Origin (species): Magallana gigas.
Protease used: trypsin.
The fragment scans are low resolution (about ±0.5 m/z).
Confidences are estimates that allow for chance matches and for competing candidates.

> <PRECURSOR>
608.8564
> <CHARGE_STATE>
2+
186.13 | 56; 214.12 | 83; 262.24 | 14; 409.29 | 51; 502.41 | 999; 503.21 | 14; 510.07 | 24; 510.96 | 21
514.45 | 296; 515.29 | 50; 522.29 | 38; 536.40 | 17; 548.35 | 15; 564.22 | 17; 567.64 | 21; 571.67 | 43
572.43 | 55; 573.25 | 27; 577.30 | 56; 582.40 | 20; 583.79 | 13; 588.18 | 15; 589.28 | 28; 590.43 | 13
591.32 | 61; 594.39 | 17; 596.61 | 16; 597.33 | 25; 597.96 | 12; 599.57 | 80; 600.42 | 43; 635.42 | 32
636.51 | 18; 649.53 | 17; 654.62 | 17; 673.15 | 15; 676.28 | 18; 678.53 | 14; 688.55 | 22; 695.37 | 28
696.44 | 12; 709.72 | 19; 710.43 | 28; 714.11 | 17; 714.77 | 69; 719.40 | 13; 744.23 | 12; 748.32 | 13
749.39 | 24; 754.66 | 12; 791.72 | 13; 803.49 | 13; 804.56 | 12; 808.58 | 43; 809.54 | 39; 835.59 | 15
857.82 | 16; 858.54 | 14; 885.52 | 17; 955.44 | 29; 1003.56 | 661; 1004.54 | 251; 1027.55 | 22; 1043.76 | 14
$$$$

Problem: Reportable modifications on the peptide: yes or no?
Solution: No modification to report.

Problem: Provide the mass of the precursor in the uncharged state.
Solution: Mass (neutral) 1215.698 Da, computed as (m/z − 1.00728) × 2.

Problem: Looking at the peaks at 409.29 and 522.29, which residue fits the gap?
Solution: That is a gap of 113.00, so it matches leucine or isoleucine (L/I) (residue mass 113.08).

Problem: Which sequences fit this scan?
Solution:
1. NVPASLLLFSR (99%)

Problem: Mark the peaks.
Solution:
y3 409.29
y4 522.29
y5 635.42
y9 1003.56
y9^2+ 502.41
b2 214.12
b7 695.37
b8 808.58
b9 955.44
a2 186.13
y5 isotope 636.51
b7 isotope 696.44
y9 isotope 1004.54

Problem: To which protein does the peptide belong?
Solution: Mitochondrial proton/calcium exchanger protein (A0A8W8IU57), residues 414 to 424; the same sequence is also encoded elsewhere (other genes: 3).

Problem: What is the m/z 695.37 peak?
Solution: Ion: b7. m/z: 695.37. Corresponds to the first 7 residues (NVPASLL), charge 1+.